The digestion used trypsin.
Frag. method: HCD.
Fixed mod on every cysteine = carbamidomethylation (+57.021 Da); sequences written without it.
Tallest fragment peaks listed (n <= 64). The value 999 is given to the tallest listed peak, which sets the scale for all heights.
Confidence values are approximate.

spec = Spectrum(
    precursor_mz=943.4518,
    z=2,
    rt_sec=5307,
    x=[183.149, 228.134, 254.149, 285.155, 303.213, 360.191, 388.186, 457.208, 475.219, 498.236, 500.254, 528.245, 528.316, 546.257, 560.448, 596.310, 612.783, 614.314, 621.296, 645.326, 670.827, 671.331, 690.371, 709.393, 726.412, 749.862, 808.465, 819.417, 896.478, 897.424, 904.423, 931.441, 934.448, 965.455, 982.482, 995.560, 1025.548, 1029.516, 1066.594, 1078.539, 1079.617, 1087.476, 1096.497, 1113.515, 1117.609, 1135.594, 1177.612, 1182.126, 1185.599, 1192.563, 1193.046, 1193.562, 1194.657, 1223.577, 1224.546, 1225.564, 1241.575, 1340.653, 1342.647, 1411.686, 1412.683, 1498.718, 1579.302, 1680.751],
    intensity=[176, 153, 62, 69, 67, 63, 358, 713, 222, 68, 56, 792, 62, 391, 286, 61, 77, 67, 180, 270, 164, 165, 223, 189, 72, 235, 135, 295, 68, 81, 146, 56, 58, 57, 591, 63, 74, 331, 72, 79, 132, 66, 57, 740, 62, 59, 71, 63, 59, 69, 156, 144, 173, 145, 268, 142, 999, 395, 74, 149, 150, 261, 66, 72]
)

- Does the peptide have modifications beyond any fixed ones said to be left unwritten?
  Yes, cyclisation to pyroglutamate on the N-terminus.

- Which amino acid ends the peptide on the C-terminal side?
  Lysine, symbol K.

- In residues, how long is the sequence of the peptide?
  15 residues in total.

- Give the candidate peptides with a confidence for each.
  [Gln->pyro-Glu]-QYISAVQMYENCLRK (secure, 99%)

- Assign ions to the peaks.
  int. VQ = 228.134, y2 = 303.213, a3 = 360.191, b3 = 388.186, b4-H2O = 457.208, b4 = 475.219, b5-H2O = 528.245, b5 = 546.257, y9-NH3++ = 612.783, y9++ = 621.296, b6 = 645.326, y10++ = 670.827, y10++ isotope = 671.331, y5 = 690.371, y12++ = 749.862, y6 = 819.417, b8 = 904.423, precursor-H2O++ = 934.448, y7-NH3 = 965.455, y7 = 982.482, y8-NH3 = 1096.497, y8 = 1113.515, y9-H2O = 1223.577, y9-NH3 = 1224.546, y9 = 1241.575, y10 = 1340.653, y11 = 1411.686, y11 isotope = 1412.683, y12 = 1498.718

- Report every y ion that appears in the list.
  y2, y5, y6, y7, y8, y9, y10, y11 and y12.

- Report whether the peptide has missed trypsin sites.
  Uncut after R14; total 1.

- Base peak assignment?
  The ion y9 accounts for m/z 1241.575: the last 9 residues (QMYENCLRK), charge 1+.